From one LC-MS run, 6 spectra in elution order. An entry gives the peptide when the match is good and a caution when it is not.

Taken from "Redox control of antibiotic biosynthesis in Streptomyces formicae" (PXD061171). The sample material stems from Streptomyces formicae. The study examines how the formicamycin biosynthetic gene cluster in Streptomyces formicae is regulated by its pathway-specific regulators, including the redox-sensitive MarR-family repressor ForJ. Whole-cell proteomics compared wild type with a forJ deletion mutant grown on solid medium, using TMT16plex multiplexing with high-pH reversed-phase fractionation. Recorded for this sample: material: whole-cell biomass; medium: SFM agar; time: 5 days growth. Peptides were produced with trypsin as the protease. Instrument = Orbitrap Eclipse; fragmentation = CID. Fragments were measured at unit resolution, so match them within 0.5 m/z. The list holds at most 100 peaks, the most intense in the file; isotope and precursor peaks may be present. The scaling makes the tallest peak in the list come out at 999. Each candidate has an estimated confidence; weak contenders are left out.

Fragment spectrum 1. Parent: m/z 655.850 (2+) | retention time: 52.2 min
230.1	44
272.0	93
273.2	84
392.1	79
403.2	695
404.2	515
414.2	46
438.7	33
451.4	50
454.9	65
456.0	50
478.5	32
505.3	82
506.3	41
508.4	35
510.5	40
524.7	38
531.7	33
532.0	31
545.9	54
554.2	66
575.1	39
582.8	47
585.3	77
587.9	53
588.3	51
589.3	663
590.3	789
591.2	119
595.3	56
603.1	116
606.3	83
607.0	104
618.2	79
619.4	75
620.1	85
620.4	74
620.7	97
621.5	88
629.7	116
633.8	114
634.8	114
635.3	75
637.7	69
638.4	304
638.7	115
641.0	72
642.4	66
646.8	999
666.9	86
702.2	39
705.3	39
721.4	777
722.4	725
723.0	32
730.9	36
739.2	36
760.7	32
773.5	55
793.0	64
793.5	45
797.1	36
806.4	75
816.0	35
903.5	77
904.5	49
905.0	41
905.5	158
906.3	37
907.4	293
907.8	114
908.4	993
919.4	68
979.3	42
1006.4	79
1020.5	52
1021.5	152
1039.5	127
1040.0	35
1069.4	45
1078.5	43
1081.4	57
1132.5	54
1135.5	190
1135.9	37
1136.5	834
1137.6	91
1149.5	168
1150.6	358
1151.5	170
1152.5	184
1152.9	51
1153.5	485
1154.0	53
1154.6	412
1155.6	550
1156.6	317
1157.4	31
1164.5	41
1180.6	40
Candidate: (+304.21)-SLTDADLDR isolated at M+1 (prob. 95%)
Marked peaks:
272.0,y2-H2O+
403.2,y3+
505.3,b2+
588.3,b3-H2O+
589.3,y5+
606.3,b3+
721.4,b4+
907.4,b6+
1020.5,b7+
1135.5,b8+

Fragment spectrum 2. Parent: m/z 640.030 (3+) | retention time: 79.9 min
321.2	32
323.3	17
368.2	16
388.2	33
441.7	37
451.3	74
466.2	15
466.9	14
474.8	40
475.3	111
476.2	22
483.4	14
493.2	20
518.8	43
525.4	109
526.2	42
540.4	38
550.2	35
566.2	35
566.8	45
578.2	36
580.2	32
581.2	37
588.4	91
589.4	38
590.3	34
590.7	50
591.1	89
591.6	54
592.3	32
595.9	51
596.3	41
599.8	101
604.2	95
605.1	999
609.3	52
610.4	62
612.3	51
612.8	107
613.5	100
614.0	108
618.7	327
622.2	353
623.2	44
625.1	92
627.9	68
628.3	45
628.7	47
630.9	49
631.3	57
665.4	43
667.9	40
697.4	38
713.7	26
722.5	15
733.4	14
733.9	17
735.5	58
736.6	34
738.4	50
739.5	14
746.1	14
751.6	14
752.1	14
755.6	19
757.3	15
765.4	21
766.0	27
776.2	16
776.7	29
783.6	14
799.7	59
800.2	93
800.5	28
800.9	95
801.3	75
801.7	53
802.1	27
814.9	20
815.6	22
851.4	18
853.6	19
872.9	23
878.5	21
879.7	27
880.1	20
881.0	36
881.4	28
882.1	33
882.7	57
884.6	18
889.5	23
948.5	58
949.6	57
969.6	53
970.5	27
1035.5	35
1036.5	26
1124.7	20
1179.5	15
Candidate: (+304.21)-VAIFM(+15.99)SPLNVHVNR isolated at M+1 (prob. 90%)
Marked peaks:
388.2,y3+
474.8,y8++
475.3,b2+
476.2,b2+ 13C
525.4,y4+
526.2,y4+ 13C
588.4,b3+
589.4,b3+ 13C
665.4,y11++
735.5,b4+
736.6,b4+ 13C
738.4,y6+
739.5,y6+ 13C
948.5,y8+
969.6,b6+
970.5,b6+ 13C
1035.5,y9+
1036.5,y9+ 13C

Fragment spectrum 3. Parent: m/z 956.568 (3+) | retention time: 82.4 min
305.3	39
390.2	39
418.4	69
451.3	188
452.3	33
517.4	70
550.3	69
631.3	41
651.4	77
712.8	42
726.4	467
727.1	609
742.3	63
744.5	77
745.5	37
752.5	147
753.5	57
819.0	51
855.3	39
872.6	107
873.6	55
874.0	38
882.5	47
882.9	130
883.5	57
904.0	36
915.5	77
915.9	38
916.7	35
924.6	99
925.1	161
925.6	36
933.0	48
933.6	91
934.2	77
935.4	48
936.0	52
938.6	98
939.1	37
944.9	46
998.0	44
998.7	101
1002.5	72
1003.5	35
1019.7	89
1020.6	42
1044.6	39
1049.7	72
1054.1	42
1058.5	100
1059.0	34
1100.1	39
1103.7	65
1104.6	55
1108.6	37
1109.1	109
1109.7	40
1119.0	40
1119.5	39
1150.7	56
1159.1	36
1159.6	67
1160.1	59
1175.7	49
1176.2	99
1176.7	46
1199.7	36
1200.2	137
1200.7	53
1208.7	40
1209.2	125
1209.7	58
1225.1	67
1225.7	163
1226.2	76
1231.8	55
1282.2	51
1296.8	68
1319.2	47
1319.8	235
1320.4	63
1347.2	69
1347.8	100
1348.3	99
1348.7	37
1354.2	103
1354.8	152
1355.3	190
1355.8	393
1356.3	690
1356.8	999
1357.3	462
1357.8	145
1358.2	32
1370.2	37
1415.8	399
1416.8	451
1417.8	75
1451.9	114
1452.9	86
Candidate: (+304.21)-LVNLQFK(+304.21)PSGATSYTTVK(+304.21) isolated at M+1 (prob. 75%); (+304.21)-LVNLQ(+0.98)FK(+304.21)PSGATSYTTVK(+304.21) (prob. 20%)
Marked peaks for the leading candidate:
418.4,b1+
451.3,y1+
452.3,y1+ 13C
517.4,b2+
550.3,y2+
651.4,y3+
726.4,b7++
744.5,b4+
745.5,b4+ 13C
752.5,y4+
753.5,y4+ 13C
872.6,b5+
882.9,b11++
1019.7,b6+
1020.6,b6+ 13C
1058.5,b14++
1103.7,y7+
1104.6,y7+ 13C
1109.1,b15++
1175.7,y16++
1208.7,b17++
1225.7,y17++
1231.8,y9+
1415.8,y11+
1451.9,b7+
1452.9,b7+ 13C

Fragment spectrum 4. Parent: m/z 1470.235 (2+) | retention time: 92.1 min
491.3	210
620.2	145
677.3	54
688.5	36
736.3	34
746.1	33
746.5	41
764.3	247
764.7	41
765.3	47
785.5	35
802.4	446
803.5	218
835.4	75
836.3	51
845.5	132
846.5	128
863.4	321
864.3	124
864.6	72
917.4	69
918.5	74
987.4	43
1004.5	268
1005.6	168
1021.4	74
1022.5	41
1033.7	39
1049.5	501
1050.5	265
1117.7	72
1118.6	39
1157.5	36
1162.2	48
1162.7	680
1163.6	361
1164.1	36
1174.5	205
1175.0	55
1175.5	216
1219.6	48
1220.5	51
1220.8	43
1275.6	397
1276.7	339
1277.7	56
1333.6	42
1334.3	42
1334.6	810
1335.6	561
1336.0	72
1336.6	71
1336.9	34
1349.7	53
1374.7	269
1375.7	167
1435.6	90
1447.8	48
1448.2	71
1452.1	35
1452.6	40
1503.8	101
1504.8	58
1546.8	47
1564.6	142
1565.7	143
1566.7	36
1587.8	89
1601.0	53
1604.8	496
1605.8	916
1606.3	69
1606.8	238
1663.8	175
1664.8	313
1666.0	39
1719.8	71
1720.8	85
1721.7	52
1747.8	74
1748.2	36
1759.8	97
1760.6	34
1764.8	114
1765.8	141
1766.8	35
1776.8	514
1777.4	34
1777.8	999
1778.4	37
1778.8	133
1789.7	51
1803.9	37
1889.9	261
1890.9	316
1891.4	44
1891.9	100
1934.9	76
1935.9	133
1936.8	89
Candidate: (+304.21)-ADEGSVWIGDTEVTGLSDNALTDLR isolated at M+1 (prob. 99%)
Marked peaks:
491.3,b2+
620.2,b3+
677.3,b4+
688.5,y6+
736.3,a5+
746.5,b5-H2O+
764.3,b5+
785.5,y7-NH3+
802.4,y7+
803.5,y7+ 13C
835.4,a6+
845.5,b6-H2O+
863.4,b6+
864.3,b6+ 13C
917.4,y8+
987.4,y9-NH3+
1004.5,y9+
1005.6,y9+ 13C
1049.5,b7+
1050.5,b7+ 13C
1157.5,y11-NH3+
1162.7,b8+
1163.6,b8+ 13C
1174.5,y11+
1219.6,b9+
1275.6,y12+
1276.7,y12+ 13C
1334.6,b10+
1335.6,b10+ 13C
1374.7,y13+
1375.7,y13+ 13C
1435.6,b11+
1503.8,y14+
1504.8,y14+ 13C
1546.8,b12-H2O+
1564.6,b12+
1565.7,b12+ 13C
1587.8,y15-NH3+
1604.8,y15+
1663.8,b13+
1719.8,y16+
1720.8,y16+ 13C
1759.8,y17-NH3+
1764.8,b14+
1765.8,b14+ 13C
1776.8,y17+
1803.9,b15-H2O+
1889.9,y18+
1890.9,y18+ 13C
1934.9,b16+

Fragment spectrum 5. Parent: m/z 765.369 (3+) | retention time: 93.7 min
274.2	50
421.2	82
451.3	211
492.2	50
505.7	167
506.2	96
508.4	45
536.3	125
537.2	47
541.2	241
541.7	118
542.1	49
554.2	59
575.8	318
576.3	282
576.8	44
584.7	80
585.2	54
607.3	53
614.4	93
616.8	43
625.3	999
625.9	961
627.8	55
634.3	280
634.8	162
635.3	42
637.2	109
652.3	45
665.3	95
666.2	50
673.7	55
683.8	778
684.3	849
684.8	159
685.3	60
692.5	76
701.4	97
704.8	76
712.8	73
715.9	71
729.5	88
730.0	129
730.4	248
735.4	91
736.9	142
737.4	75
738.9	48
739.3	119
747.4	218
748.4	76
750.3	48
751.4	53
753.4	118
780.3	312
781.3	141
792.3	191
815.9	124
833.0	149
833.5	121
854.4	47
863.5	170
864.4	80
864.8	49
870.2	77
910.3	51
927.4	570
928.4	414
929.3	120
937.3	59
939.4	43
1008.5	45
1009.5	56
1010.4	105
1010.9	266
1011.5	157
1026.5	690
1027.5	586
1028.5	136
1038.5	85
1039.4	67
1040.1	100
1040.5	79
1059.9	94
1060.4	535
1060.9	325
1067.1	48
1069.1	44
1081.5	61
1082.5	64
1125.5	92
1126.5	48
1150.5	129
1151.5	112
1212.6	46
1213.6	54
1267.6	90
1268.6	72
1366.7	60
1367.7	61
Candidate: (+304.21)-GGADEEFASVVFDEDFVR isolated at M+1 (prob. 90%)
Marked peaks:
274.2,y2+
421.2,y3+
536.3,y4+
537.2,y4+ 13C
575.8,b9-H2O++
584.7,b9++
625.3,b10-H2O++
634.3,b10++
665.3,y5+
666.2,y5+ 13C
683.8,b11++
715.9,y12++
780.3,y6+
781.3,y6+ 13C
863.5,b6+
864.4,b6+ 13C
927.4,y7+
928.4,y7+ 13C
1008.5,y8-H2O+
1009.5,y8-NH3+
1010.9,b16++
1026.5,y8+
1060.4,b17++
1081.5,b8+
1125.5,y9+
1126.5,y9+ 13C
1150.5,b9-H2O+
1151.5,b9-H2O+ 13C
1212.6,y10+
1267.6,b10+
1268.6,b10+ 13C
1366.7,b11+
1367.7,b11+ 13C

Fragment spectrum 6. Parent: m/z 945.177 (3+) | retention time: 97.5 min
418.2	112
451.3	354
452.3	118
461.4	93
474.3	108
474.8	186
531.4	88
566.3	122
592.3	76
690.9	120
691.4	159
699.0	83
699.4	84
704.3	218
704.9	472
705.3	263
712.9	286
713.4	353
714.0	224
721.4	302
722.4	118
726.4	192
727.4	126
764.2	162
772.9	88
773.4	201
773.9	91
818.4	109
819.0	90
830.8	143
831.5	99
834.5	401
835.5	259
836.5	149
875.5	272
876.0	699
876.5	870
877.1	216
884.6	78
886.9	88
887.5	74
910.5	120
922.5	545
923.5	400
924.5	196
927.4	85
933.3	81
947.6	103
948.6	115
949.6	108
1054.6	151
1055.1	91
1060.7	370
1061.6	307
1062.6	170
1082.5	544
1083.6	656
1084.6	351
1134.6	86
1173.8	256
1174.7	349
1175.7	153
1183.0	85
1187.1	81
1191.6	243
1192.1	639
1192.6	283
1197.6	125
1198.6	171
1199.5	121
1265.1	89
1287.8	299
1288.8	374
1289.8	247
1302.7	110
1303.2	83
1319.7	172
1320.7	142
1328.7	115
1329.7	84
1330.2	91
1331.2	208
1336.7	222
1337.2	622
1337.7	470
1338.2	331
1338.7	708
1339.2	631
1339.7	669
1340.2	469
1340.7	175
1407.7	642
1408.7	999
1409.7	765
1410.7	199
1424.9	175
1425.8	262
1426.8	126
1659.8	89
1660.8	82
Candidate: (+304.21)-GVMELLLIN(+0.98)HPLDC(+57.02)PVC(+57.02)DK(+304.21) isolated at M+1 (prob. 50%); (+304.21)-GVMELLLINHPLDC(+57.02)PVC(+57.02)DK(+304.21) isolated at M+2 (prob. 40%)
Marked peaks for the leading candidate:
451.3,y1+
452.3,y1+ 13C
461.4,b2+
566.3,y2+
592.3,b3+
713.4,b10++
721.4,b4+
722.4,b4+ 13C
726.4,y3+
773.4,y10++
834.5,b5+
835.5,b5+ 13C
876.0,b13++
886.9,y12++
922.5,y5+
923.5,y5+ 13C
947.6,b6+
1060.7,b7+
1061.6,b7+ 13C
1082.5,y6+
1173.8,b8+
1191.6,b18++
1197.6,y7+
1288.8,b9+
1289.8,b9+ 13C
1407.7,y9+
1425.8,b10+
1426.8,b10+ 13C
1659.8,y11+
1660.8,y11+ 13C